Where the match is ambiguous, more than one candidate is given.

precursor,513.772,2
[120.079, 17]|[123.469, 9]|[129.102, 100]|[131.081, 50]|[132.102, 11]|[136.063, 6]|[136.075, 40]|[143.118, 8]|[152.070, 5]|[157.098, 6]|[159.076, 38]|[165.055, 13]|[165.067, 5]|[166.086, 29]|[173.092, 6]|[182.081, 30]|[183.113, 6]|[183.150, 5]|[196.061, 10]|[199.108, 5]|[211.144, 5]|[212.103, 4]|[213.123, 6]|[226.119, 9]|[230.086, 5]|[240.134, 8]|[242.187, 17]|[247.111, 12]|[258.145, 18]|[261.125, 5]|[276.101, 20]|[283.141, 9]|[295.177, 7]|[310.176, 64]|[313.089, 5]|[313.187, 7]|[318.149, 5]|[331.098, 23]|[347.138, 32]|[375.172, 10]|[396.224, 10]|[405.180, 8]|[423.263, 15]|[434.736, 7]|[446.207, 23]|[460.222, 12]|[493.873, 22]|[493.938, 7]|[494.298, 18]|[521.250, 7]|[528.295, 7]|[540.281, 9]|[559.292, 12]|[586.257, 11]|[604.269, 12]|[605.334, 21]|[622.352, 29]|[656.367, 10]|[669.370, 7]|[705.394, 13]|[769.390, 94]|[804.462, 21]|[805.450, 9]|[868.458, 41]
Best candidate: SAVM(+15.99)QALKY 0.99
Chemical formula: C45H75N11O14S
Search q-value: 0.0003
Protein match: Lanosterol synthase (LSS, P48449)
Protein's organism: Homo sapiens
Precursor neutral mass: 1025.529 Da
Stretches of unproven order: S1-A2
Identified fragments:
- 131.081: a(2)
- 136.075: imm. Y
- 159.076: b(2)
- 182.081: y(1)
- 240.134: b(3)-H2O
- 242.187: internal LK
- 247.111: internal VM(+15.99)
- 258.145: b(3)
- 276.101: internal M(+15.99)Q
- 310.176: y(2)
- 313.187: internal QAL
- 318.149: internal AVM(+15.99)
- 347.138: internal M(+15.99)QA
- 375.172: internal VM(+15.99)Q
- 405.180: b(4)
- 423.263: y(3)
- 434.736: y(7)(2+)
- 446.207: internal AVM(+15.99)Q
- 460.222: internal M(+15.99)QAL
- 494.298: y(4)
- 540.281: b(6)-CH4SO
- 604.269: b(6)
- 605.334: y(5)-NH3
- 622.352: y(5)
- 705.394: y(6)-CH4SO
- 769.390: y(6)
- 804.462: y(7)-CH4SO
- 868.458: y(7)

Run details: The sample under study is from Homo sapiens. Recorded for this sample: strain: C1R.B*35:01; material: B-lymphoblastoid cells; genotype: transfected with HLA-B*35:01; treatment: uninfected; extract: HLA class I peptides immunopurified with W6/32 antibody; fraction: pool 8. The workflow contained no protease digestion step. Instrument: Q Exactive.